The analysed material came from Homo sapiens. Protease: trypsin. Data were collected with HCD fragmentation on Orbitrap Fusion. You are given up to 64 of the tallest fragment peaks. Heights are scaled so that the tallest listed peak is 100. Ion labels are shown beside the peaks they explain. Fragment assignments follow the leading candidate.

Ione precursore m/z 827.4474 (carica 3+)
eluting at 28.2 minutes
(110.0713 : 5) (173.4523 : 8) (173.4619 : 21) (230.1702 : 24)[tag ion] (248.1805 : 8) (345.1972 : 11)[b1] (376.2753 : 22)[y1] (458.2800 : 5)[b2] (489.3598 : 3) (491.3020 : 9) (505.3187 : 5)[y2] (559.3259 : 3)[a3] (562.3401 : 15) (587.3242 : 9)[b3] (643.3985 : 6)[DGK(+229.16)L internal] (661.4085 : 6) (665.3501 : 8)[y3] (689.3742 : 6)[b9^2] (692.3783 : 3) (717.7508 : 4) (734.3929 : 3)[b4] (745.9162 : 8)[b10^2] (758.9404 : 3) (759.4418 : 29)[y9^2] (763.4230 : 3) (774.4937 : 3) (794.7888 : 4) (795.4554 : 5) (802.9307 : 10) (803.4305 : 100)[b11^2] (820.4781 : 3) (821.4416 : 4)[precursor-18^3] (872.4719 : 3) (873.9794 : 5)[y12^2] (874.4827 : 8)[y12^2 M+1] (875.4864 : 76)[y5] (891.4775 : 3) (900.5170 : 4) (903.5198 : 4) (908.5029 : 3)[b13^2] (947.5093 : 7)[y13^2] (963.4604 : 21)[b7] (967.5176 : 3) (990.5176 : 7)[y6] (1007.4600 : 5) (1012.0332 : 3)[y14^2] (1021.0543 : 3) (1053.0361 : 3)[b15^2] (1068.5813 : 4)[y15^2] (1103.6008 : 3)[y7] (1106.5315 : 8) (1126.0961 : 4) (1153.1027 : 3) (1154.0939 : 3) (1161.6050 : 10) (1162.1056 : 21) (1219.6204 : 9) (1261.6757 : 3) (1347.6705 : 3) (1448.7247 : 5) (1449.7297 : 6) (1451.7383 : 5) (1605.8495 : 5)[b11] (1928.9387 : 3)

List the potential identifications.
  (+229.16)-DLEFGGDGK(+229.16)LDPLC(+57.02)EK(+229.16)	0.99

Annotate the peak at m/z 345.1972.
m/z 345.1972, ion b1, the first residue (D), charge 1+.

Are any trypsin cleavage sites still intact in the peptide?
Cleavage did not occur after K9; the total is 1.

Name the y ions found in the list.
y1, y2, y3, y5, y6, y7, y9, y12, y13, y14 and y15.